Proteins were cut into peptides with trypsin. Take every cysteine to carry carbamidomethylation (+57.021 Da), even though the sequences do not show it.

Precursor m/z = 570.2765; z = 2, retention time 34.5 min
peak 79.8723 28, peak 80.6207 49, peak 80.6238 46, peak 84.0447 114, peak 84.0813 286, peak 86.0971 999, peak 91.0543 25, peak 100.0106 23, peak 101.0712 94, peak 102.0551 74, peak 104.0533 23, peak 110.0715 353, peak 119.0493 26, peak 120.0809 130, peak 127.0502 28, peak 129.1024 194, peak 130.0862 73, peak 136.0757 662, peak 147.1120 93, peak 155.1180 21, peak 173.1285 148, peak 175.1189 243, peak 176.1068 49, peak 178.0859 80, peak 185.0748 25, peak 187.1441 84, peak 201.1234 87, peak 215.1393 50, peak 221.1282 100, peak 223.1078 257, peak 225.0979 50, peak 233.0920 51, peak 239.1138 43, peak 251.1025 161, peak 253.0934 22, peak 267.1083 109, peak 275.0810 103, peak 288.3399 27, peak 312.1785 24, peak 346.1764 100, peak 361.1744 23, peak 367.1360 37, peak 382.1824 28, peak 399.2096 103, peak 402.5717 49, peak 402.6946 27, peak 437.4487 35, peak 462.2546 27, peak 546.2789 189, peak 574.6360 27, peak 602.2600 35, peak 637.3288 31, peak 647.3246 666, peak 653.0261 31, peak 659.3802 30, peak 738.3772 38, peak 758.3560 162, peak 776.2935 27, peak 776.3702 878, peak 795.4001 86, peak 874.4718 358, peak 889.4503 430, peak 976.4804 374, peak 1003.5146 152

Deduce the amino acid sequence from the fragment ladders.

The neutral mass of the precursor (m/z 570.2765, 2+) is 1138.538 Da.

The y-ion series, read from the C-terminus, with a start of 19.018 (water plus a proton):
y1 175.1189: +156.1011 = R
y2 312.1785: +137.0596 = H
y3 399.2096: +87.0311 = S
y4 546.2789: +147.0693 = F
y5 647.3246: +101.0457 = T
y6 776.3702: +129.0456 = E
y7 889.4503: +113.0801 = L/I
y8 976.4804: +87.0301 = S
From the end of the y ladder to the whole peptide (MH+): 163.07 = Y

Sequence matched: YSIETFSHR (theoretical mass 1138.541 Da). The masses do not tell L from I, so that choice is not read from the ladders.

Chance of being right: 99%
Annotation:
y1: 175.1189
y2: 312.1785
y3: 399.2096
y4: 546.2789
y5: 647.3246
y6: 776.3702
y7: 889.4503
y8: 976.4804
b2: 251.1025
y3-NH3: 382.1824
y6-H2O: 758.3560
b2-H2O: 233.0920
b3-H2O: 346.1764
a2: 223.1078
internal SI-CO: 173.1285
internal SI: 201.1234
internal SH: 225.0979
E-H2O immonium: 84.0447
L/I immonium: 86.0971
E immonium: 102.0551
H immonium: 110.0715
F immonium: 120.0809
Y immonium: 136.0757